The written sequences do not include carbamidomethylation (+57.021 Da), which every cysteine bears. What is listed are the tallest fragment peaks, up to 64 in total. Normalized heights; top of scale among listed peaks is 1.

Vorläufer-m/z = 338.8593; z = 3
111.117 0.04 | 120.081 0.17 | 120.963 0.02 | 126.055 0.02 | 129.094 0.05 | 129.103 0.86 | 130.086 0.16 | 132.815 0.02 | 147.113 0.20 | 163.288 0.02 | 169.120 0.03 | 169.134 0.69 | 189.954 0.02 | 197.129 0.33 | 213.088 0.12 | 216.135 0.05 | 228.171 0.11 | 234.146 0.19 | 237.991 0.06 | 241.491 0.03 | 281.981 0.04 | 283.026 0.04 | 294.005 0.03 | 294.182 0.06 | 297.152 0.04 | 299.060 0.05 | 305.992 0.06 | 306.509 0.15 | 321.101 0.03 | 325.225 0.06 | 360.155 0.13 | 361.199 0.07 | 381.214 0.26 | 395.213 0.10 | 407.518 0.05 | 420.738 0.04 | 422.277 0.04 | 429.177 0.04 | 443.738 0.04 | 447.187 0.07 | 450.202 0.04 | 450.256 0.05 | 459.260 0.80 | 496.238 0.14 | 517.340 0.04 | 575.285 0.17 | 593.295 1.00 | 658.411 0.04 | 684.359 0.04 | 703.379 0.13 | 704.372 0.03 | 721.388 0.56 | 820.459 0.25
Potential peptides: {"PPVKPDFSK": "99%"}
Calculated monoisotopic mass: 1013.5546 Da
Precursor error: +1.5 ppm
Share of listed intensity explained: 87%
Annotation:
111.117 0.04 [unknown] | 120.081 0.17 [immonium F] | 120.963 0.02 [unknown] | 126.055 0.02 [unknown] | 129.094 0.05 [unknown] | 129.103 0.86 [y1-H2O] | 130.086 0.16 [y1-NH3] | 132.815 0.02 [unknown] | 147.113 0.20 [y1] | 163.288 0.02 [unknown] | 169.120 0.03 [unknown] | 169.134 0.69 [int(PV-CO)] | 189.954 0.02 [unknown] | 197.129 0.33 [int(PV)] | 213.088 0.12 [int(PD)] | 216.135 0.05 [y2-H2O] | 228.171 0.11 [int(VK)] | 234.146 0.19 [y2] | 237.991 0.06 [unknown] | 241.491 0.03 [unknown] | 281.981 0.04 [unknown] | 283.026 0.04 [unknown] | 294.005 0.03 [unknown] | 294.182 0.06 [b3] | 297.152 0.04 [y5 2+] | 299.060 0.05 [unknown] | 305.992 0.06 [unknown] | 306.509 0.15 [y8 3+] | 321.101 0.03 [unknown] | 325.225 0.06 [int(PVK)] | 360.155 0.13 [int(PDF)] | 361.199 0.07 [y6 2+] | 381.214 0.26 [y3] | 395.213 0.10 [unknown] | 407.518 0.05 [unknown] | 420.738 0.04 [unknown] | 422.277 0.04 [b4] | 429.177 0.04 [unknown] | 443.738 0.04 [unknown] | 447.187 0.07 [int(PDFS)] | 450.202 0.04 [unknown] | 450.256 0.05 [y8-H2O 2+] | 459.260 0.80 [y8 2+] | 496.238 0.14 [y4] | 517.340 0.04 [unknown] | 575.285 0.17 [y5-H2O] | 593.295 1.00 [y5] | 658.411 0.04 [unknown] | 684.359 0.04 [unknown] | 703.379 0.13 [y6-H2O] | 704.372 0.03 [unknown] | 721.388 0.56 [y6] | 820.459 0.25 [y7]

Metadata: Taxon: Homo sapiens. The technique used to fragment the peptides was HCD.